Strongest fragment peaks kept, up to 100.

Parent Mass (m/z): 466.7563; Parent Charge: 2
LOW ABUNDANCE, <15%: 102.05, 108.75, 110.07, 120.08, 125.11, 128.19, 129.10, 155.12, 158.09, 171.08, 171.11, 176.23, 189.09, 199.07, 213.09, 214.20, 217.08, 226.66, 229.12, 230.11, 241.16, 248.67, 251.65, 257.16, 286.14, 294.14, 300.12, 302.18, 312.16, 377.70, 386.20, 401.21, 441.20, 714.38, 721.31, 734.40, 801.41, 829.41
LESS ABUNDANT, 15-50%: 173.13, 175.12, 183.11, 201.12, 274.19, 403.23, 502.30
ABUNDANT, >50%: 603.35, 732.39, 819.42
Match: LSETVEVR
Confidence in the match: secure
Formula: C39H69N11O15
Calculated monoisotopic mass: 931.4975 Da
Precursor mass error: +0.6 ppm
Matched intensity: 85%
Source protein: LIM zinc-binding domain-containing protein (RvY_01241-1, A0A1D1UJ62)
Location: 184-191
Taxon: Ramazzottius varieornatus
Identified fragments: 102.05 is E immonium, 158.09 is y1-NH3, 173.13 is a2, 175.12 is y1, 183.11 is b2-H2O, 189.09 is internal SE-CO, 199.07 is internal SE-H2O, 201.12 is b2, 217.08 is internal SE, 229.12 is internal VE, 251.65 is y4(2+), 257.16 is y2-NH3, 274.19 is y2, 302.18 is y5(2+), 312.16 is b3-H2O, 386.20 is y3-NH3, 403.23 is y3, 502.30 is y4, 603.35 is y5, 714.38 is y6-H2O, 732.39 is y6, 801.41 is y7-H2O, 819.42 is y7

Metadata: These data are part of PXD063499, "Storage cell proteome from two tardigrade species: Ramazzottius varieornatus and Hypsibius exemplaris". The study's record names Ramazzottius varieornatus and Hypsibius exemplaris. Conditions of this sample: material: storage cells; treatment: starved 48 h. The protease here was trypsin. Mass spectrometer Orbitrap Exploris 480, fragmentation HCD.